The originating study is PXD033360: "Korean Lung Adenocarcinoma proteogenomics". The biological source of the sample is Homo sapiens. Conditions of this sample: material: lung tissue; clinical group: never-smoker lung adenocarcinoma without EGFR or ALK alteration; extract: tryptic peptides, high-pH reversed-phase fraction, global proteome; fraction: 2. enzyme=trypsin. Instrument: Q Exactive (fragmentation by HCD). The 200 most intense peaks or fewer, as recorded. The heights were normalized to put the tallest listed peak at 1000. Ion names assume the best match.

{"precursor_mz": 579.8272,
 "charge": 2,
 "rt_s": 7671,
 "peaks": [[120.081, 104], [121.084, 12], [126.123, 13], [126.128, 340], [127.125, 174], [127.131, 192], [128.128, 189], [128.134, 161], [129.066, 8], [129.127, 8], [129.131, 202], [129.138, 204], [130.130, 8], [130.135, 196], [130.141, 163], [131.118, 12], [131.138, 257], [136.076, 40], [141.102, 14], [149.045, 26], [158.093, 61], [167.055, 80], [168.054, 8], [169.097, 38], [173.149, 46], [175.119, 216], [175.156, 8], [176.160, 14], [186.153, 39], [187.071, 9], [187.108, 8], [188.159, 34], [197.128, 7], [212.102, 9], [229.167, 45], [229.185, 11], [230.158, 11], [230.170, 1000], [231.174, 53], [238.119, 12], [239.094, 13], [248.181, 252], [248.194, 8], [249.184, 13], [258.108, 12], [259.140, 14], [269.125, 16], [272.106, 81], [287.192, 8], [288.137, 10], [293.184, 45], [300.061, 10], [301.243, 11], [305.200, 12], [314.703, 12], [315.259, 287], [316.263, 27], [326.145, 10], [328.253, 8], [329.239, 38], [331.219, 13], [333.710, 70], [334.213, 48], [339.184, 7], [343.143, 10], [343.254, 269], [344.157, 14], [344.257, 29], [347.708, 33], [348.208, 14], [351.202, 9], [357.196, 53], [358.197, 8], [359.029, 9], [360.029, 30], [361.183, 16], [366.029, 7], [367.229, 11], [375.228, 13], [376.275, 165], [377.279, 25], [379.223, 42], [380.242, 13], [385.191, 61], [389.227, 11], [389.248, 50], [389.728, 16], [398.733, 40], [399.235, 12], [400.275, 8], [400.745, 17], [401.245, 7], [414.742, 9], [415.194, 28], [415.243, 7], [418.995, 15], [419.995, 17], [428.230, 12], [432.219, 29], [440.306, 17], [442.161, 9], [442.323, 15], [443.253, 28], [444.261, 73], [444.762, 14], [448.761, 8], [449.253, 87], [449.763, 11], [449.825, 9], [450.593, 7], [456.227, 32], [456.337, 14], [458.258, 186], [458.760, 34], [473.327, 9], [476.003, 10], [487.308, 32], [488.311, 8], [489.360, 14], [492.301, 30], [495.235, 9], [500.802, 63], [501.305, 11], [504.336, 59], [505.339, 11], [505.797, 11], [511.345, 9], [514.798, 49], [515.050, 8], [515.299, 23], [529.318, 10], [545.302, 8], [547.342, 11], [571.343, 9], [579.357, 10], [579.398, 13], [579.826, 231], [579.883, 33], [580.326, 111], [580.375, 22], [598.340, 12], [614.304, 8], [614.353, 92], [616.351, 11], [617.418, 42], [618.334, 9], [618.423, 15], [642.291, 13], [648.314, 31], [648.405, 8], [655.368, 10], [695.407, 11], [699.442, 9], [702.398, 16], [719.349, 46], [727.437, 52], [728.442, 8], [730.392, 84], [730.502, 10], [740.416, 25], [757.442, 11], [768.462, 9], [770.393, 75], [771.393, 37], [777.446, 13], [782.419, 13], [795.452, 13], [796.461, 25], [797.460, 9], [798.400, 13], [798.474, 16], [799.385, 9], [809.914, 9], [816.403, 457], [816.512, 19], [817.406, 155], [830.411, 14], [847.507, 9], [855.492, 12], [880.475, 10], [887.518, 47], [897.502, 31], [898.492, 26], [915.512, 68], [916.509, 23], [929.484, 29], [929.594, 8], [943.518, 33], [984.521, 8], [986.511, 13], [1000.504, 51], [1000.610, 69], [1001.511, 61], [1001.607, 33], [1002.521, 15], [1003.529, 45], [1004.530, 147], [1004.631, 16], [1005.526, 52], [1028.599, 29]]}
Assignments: 230.170 is whole tag, 816.403 is y8, 126.128 is tag reporter, 315.259 is a1, 343.254 is b1, 131.138 is tag reporter, 579.826 is prec^2, 175.119 is y1, 129.138 is tag reporter, 129.131 is tag reporter, 130.135 is tag reporter, 127.131 is tag reporter, 128.128 is tag reporter, 127.125 is tag reporter, 130.141 is tag reporter, 128.134 is tag reporter, 817.406 is y8 M+1, 580.326 is prec^2 M+1, 614.353 is b4, 272.106 is int. PAC, 158.093 is y1-NH3, 385.191 is int. PACI, 231.174 is whole tag M+1, 727.437 is b5, 719.349 is y7, 456.227 is int. PACIA, 648.314 is y6, 432.219 is y4, 344.257 is b1 M+1, 415.194 is y4-NH3, 316.263 is a1 M+1, 440.306 is b2, 361.183 is y3, 798.474 is b6, 344.157 is y3-NH3, 126.123 is tag reporter, 855.492 is b7, 258.108 is int. AGE, 288.137 is int. ACI, 511.345 is b3, 699.442 is a5, 728.442 is b5 M+1, 130.130 is tag reporter, 129.127 is tag reporter, 545.302 is y5
Rank 1: (tmt)-IPACIAGER
How sure: 0.99
Chemical formula: C47[13C]4H88N13[15N]O14S
Calculated mass: 1157.6430 Da
Matched intensity: 57%
Backbone bonds with an ion: 8 of 8
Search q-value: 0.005
Observed mass: 1157.640 Da